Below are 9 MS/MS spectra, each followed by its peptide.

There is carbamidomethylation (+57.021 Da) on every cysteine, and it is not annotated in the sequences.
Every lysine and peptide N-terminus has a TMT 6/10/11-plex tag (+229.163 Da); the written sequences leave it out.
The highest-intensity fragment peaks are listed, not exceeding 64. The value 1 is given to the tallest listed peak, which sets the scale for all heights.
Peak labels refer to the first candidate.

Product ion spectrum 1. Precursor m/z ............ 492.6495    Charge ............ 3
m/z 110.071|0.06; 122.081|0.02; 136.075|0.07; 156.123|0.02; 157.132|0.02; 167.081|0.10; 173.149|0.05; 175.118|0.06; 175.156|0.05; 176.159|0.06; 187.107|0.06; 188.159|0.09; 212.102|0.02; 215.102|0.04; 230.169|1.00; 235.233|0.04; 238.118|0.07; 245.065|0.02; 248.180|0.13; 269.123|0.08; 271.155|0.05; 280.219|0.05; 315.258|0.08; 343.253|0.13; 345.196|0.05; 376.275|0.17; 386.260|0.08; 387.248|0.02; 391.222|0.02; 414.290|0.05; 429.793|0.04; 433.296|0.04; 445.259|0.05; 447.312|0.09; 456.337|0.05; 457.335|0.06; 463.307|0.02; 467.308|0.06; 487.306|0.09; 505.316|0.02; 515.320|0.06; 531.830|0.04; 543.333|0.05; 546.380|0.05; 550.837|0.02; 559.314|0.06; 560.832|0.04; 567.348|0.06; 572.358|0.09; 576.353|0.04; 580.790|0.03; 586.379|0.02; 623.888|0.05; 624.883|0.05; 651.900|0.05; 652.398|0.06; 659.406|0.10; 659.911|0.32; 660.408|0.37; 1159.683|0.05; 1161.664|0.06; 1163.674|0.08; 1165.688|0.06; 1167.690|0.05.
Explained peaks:
whole tag: 230.169
a1: 315.258
b1: 343.253
y1: 376.275
b2: 414.290
y2: 447.312
y4^2: 467.308
b5^2: 515.320
y5^2: 531.830
b3: 543.333
b6^2: 550.837
y6^2: 567.348
y3: 576.353
Candidate: LAEKEAK - 95%
Calculated monoisotopic mass: 1474.9328 Da | Intensity explained: 36% | Cleavages seen: 6 of 6 | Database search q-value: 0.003

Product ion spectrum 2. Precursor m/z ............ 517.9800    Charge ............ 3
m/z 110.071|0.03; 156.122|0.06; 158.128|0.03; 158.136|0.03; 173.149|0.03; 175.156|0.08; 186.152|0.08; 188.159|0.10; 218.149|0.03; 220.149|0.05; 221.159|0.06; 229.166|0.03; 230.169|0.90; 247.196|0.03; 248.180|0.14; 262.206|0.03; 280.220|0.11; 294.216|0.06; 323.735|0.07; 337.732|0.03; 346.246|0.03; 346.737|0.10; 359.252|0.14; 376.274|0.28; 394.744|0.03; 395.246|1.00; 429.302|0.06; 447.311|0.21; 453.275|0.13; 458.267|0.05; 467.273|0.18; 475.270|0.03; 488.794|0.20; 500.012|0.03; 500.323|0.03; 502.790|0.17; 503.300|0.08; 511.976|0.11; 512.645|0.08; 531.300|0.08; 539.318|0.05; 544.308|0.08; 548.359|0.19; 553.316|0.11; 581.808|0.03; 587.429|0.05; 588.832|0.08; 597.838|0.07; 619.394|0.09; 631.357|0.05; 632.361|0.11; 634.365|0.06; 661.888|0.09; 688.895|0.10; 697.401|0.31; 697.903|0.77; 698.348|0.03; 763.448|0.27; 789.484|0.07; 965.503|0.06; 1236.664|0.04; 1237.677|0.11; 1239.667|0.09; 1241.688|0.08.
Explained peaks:
whole tag: 230.169
b1^2: 294.216
b2^2: 337.732
y1: 376.274
b3^2: 395.246
y2-18: 429.302
y2: 447.311
b5-18^2: 458.267
b5^2: 467.273
b6^2: 502.790
precursor-18^3: 511.976
b7-18^2: 544.308
y3: 548.359
b7^2: 553.316
b1: 587.429
b8^2: 588.832
y4: 619.394
y6: 763.448
b3: 789.484
y8: 965.503
Candidate: KSDGSATAK - 99%
Calculated monoisotopic mass: 1550.9237 Da | Intensity explained: 51% | Cleavages seen: 7 of 8 | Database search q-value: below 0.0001

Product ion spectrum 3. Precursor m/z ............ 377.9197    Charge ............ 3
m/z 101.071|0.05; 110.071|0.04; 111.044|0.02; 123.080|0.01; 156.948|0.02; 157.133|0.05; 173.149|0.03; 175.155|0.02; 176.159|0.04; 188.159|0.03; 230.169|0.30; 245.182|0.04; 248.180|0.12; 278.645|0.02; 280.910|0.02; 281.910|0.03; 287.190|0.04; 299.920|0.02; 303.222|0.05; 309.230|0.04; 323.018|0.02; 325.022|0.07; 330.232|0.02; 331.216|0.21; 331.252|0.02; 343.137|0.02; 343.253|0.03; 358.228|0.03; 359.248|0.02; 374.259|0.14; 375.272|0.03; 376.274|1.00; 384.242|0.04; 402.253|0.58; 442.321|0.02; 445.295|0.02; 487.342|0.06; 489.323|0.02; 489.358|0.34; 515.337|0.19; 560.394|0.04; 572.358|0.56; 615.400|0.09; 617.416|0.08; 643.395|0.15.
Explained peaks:
whole tag: 230.169
y2^2: 245.182
a1: 303.222
b1: 331.216
y1-17: 359.248
a2: 374.259
y1: 376.274
b2-18: 384.242
b2: 402.253
a3: 487.342
y2: 489.358
b3: 515.337
y3: 560.394
b4: 572.358
a5: 615.400
y4: 617.416
b5: 643.395
Candidate: TAIGALK - 99%
Calculated monoisotopic mass: 1130.7429 Da | Intensity explained: 81% | Cleavages seen: 6 of 6 | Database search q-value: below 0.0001

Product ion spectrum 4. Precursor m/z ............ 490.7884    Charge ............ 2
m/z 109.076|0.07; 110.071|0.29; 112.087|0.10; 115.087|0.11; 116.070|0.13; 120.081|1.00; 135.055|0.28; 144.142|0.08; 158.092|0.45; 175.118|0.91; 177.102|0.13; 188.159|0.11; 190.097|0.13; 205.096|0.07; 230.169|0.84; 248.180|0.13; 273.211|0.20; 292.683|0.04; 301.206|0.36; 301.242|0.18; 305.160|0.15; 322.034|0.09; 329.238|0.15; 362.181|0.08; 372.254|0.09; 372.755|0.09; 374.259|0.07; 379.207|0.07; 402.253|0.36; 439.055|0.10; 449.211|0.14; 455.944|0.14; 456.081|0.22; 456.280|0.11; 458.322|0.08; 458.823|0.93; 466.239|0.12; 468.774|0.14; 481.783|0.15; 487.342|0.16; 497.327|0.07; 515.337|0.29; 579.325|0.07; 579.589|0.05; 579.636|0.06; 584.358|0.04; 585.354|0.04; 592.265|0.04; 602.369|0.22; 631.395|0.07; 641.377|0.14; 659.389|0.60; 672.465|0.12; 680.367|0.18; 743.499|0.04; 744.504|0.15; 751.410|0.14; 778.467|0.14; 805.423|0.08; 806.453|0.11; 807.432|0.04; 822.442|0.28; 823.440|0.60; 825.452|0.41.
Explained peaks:
imm R-17: 112.087
imm F: 120.081
y1-17: 158.092
y1: 175.118
internal-GF-28: 177.102
internal-GF: 205.096
whole tag: 230.169
a1: 273.211
b1: 301.206
y2-17: 305.160
y3-17: 362.181
a2: 374.259
y3: 379.207
b2: 402.253
y4-17: 449.211
y4: 466.239
precursor-18^2: 481.783
a3: 487.342
b3-18: 497.327
b3: 515.337
y5: 579.325
b4-18: 584.358
b4: 602.369
a5: 631.395
b5-18: 641.377
b5: 659.389
y6: 680.367
a6: 778.467
b6: 806.453
Candidate: ATLSGFR - 99%
Calculated monoisotopic mass: 979.5654 Da | Intensity explained: 56% | Cleavages seen: 6 of 6 | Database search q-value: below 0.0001

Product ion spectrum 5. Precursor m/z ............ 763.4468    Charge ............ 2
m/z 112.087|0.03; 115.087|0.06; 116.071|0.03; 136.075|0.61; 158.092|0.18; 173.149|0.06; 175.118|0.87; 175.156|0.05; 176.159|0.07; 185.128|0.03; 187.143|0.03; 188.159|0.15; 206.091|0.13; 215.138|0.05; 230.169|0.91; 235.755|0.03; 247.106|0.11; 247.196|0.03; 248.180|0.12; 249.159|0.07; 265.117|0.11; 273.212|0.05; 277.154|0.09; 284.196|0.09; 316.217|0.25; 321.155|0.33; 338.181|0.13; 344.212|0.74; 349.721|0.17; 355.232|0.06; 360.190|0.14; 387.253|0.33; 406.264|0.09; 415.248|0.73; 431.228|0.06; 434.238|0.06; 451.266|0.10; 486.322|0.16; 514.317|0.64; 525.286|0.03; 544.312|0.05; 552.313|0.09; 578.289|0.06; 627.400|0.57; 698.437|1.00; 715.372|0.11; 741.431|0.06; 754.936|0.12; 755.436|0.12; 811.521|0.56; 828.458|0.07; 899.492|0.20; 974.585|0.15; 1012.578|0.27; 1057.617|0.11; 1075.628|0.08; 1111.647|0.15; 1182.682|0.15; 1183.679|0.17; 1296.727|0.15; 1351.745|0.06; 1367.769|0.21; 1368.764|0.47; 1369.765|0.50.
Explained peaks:
imm R-17: 112.087
imm Y: 136.075
y1-17: 158.092
y1: 175.118
internal-LA: 185.128
internal-TI-28: 187.143
internal-TI: 215.138
whole tag: 230.169
internal-YT-18: 247.106
internal-IY-28: 249.159
internal-YT: 265.117
internal-IY: 277.154
internal-AVL: 284.196
a1: 316.217
y2-17: 321.155
y2: 338.181
b1: 344.212
internal-AVLA: 355.232
a2: 387.253
b2: 415.248
y3-17: 434.238
y3: 451.266
a3: 486.322
b3: 514.317
y4: 552.313
b4: 627.400
b5: 698.437
y5: 715.372
precursor-17^2: 754.936
precursor-17^2 13C: 755.436
b6: 811.521
y6: 828.458
y7: 899.492
b7: 974.585
y8: 1012.578
b8-18: 1057.617
b8: 1075.628
y9: 1111.647
y10: 1182.682
y10 13C: 1183.679
Candidate: NAVLAIYTIYR - 99%
Calculated monoisotopic mass: 1524.8867 Da | Intensity explained: 79% | Cleavages seen: 10 of 10 | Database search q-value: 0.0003

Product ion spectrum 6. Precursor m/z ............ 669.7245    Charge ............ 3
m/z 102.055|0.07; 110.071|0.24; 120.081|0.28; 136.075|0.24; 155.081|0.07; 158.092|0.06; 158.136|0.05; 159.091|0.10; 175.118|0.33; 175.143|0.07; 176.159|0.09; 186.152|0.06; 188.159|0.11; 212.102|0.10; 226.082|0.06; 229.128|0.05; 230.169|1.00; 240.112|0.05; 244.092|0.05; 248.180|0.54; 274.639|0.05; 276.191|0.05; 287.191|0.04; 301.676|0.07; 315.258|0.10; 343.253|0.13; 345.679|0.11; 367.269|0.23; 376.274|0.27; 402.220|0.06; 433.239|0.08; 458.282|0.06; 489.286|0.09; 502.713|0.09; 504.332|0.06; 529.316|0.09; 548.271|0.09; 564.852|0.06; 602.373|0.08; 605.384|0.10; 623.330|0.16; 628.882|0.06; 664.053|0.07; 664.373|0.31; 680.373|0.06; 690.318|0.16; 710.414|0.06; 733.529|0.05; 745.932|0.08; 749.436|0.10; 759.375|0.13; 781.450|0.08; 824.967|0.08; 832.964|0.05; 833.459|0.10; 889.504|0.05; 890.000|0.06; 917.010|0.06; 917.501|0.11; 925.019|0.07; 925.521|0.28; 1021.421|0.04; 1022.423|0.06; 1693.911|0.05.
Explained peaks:
imm E: 102.055
imm Y: 136.075
y1-17: 158.092
y1: 175.118
y2-17: 229.128
whole tag: 230.169
a1: 315.258
b1: 343.253
b3: 529.316
b6^2: 564.852
b7^2: 628.882
precursor-17^3: 664.053
b8^2: 710.414
b9^2: 745.932
b10^2: 781.450
b11^2: 824.967
y13^2: 832.964
Candidate: LGELKEQYAASLAR - 99%
Calculated monoisotopic mass: 2006.1566 Da | Intensity explained: 33% | Cleavages seen: 9 of 13 | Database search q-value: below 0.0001

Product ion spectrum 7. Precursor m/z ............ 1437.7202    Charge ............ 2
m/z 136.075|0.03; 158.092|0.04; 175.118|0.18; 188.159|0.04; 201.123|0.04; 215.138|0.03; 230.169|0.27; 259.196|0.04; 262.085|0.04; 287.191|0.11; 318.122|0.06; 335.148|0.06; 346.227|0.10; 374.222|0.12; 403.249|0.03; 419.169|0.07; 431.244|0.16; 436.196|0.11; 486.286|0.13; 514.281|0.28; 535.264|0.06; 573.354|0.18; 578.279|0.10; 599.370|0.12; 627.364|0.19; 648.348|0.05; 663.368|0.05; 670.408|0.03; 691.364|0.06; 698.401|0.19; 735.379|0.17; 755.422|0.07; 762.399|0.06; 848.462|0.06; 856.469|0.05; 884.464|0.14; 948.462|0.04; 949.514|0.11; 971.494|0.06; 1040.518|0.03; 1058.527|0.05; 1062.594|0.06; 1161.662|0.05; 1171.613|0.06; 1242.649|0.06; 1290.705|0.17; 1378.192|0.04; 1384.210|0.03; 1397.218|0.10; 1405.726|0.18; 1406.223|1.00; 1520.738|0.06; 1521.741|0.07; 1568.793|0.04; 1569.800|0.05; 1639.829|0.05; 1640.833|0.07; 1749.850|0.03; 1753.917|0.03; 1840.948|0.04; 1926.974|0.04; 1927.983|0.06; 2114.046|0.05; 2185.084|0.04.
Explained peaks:
imm Y: 136.075
y1-17: 158.092
y1: 175.118
whole tag: 230.169
a1: 259.196
b1: 287.191
y2-17: 318.122
y2: 335.148
a2: 346.227
b2: 374.222
a3: 403.249
y3-17: 419.169
b3: 431.244
y3: 436.196
b4-64: 514.281
y4: 535.264
b4: 578.279
b5-64: 627.364
y5: 648.348
a5: 663.368
b5: 691.364
b6-64: 698.401
y6: 735.379
b7-64: 755.422
b6: 762.399
y7: 848.462
b8-64: 884.464
b8: 948.462
y8: 949.514
b9-64: 971.494
b10-64: 1058.527
y9: 1062.594
y10: 1161.662
b11-64: 1171.613
b12-64: 1242.649
y11: 1290.705
y12: 1405.726
b14-64: 1520.738
b14-64 13C: 1521.741
y13: 1568.793
y13 13C: 1569.800
y14: 1639.829
y14 13C: 1640.833
y17: 1926.974
y17 13C: 1927.983
Candidate: GSGM(ox)IAGESSLAYDEVITISLVTCR - 99%
Calculated monoisotopic mass: 2873.4354 Da | Intensity explained: 67% | Cleavages seen: 21 of 24 | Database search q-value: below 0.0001

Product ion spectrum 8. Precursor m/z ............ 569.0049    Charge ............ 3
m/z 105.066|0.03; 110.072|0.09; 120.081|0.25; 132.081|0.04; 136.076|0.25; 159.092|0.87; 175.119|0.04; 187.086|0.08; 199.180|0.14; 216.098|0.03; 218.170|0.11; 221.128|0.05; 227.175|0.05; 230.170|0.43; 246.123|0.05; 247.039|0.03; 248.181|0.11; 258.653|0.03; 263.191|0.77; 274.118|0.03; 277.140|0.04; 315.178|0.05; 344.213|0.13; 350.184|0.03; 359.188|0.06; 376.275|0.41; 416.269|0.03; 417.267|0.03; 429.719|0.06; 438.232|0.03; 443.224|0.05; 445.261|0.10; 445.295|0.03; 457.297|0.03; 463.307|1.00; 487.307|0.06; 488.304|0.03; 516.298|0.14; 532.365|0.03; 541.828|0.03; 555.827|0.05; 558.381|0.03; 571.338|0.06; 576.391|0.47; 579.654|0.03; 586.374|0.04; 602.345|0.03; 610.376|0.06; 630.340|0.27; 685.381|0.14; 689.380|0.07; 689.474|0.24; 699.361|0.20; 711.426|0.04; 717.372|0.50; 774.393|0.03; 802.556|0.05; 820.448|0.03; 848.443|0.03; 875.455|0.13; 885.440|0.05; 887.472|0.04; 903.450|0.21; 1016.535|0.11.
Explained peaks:
imm W: 159.092
internal-LI-28: 199.180
internal-LI: 227.175
whole tag: 230.170
internal-SW-28: 246.123
internal-SW: 274.118
b1: 344.213
y1: 376.275
a2: 417.267
b2: 445.261
y2-18: 445.295
y2: 463.307
a3: 488.304
b3: 516.298
y3-18: 558.381
y3: 576.391
a4: 602.345
b4: 630.340
a5: 689.380
y4: 689.474
b5-18: 699.361
b5: 717.372
y5: 802.556
a6: 875.455
b6-18: 885.440
b6: 903.450
b7: 1016.535
Candidate: NTANSWLIISK - 99%
Calculated monoisotopic mass: 1703.9976 Da | Intensity explained: 66% | Cleavages seen: 10 of 10 | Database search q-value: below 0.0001

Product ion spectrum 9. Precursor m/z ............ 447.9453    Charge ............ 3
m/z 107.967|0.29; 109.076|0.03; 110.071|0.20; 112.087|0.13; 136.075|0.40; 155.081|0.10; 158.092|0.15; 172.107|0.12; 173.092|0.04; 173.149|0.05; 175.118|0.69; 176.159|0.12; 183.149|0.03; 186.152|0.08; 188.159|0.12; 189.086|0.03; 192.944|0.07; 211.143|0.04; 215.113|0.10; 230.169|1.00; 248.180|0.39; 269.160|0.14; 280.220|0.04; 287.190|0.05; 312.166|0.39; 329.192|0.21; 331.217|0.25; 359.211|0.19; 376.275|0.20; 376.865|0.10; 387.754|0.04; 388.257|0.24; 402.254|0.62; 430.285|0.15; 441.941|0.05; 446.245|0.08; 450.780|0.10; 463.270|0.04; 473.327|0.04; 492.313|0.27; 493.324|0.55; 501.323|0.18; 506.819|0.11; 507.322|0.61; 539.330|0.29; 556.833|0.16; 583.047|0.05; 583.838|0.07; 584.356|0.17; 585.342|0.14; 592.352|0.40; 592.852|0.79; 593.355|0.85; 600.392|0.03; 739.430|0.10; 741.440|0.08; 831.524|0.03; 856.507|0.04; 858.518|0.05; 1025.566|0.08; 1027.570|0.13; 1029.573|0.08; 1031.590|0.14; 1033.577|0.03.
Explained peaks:
imm R-17: 112.087
y1-17: 158.092
y1: 175.118
y2-17: 215.113
whole tag: 230.169
y3-17: 312.166
y3: 329.192
a1: 331.217
b1: 359.211
b3^2: 402.254
precursor-18^3: 441.941
b2: 446.245
b4^2: 450.780
y7^2: 492.313
b5^2: 507.322
y5: 539.330
b7^2: 584.356
Candidate: ESKPLPGR - 98%
Calculated monoisotopic mass: 1340.8182 Da | Intensity explained: 42% | Cleavages seen: 6 of 7 | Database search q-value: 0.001

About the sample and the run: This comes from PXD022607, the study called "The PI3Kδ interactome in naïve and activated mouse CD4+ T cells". The sample is from Mus musculus. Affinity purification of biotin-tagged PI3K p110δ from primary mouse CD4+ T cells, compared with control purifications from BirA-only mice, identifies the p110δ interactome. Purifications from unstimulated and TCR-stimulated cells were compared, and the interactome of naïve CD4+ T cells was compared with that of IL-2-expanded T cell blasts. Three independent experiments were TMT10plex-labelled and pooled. Experimental condition: material: CD4+ T cell blasts; extract: streptavidin affinity purification; mixed: p110δ-AviTag vs control pull-down, unstimulated vs TCR-stimulated. Proteins were proteolysed with trypsin. Measured on Q Exactive Plus (HCD).